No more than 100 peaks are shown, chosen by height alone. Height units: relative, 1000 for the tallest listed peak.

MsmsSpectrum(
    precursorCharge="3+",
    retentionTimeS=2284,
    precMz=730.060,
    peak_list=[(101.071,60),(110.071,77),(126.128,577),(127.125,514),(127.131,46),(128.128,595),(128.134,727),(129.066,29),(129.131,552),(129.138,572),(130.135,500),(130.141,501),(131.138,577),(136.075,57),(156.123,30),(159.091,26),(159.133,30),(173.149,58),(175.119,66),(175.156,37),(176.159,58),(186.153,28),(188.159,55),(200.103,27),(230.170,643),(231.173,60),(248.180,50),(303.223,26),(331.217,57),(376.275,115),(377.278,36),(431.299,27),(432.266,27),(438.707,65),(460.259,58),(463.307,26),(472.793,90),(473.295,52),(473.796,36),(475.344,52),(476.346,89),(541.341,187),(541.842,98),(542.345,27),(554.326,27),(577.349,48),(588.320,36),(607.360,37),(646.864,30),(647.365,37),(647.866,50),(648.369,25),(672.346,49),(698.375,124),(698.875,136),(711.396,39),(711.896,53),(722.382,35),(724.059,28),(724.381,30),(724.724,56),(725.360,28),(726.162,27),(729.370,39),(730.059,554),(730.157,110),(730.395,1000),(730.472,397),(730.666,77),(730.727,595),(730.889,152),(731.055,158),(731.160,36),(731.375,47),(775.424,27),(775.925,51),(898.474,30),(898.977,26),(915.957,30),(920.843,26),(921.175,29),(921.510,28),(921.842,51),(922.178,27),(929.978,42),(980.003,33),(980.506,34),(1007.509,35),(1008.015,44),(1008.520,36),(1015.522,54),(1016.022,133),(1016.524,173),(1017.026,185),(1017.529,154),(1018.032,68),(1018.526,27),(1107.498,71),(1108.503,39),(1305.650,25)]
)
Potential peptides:
#1 (+229.16)-TEQSTSEDK(+229.16)FSNK(+229.16) | 99%
Modified residues: a TMT 6/10/11-plex tag on the N-terminus, a TMT 6/10/11-plex tag on K9 and a TMT 6/10/11-plex tag on K13
Molecular formula: C85[13C]12H157N20[15N]3O33
Monoisotopic mass: 2187.1628 Da
Explained intensity: 71%
Bonds covered: 6 of 12
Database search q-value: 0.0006
Species: Mus musculus
Measured neutral mass: 2187.158 Da
Order not fixed by the main ion series: S4-D8, K9-F10, S11-N12
Marked peaks:
y1	376.275
y3	577.349
y5++	541.341
b1	331.217
b2	460.259
b3	588.320
b8	1107.498
y8-NH3++	698.375
a1	303.223
a2	432.266
precursor-H2O+++	724.059
precursor-NH3+++	724.381
precursor+++	730.059
immonium Q	101.071
intact tag	230.170
reporter ion	126.128
reporter ion	127.125
reporter ion	127.131
reporter ion	128.128
reporter ion	128.134
reporter ion	129.131
reporter ion	129.138
reporter ion	130.135
reporter ion	130.141
reporter ion	131.138
intact tag iso1	231.173
y1 iso1	377.278
y5++ iso1	541.842
y5++ iso2	542.345
y8-NH3++ iso1	698.875
precursor+++ iso1	730.395
precursor+++ iso2	730.727
precursor+++ iso3	731.055
b8 iso1	1108.503

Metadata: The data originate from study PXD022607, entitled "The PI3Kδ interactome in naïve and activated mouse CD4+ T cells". Taxonomy: Mus musculus. Proteins were proteolysed with trypsin. MS2 spectra: HCD, acquired on Q Exactive Plus.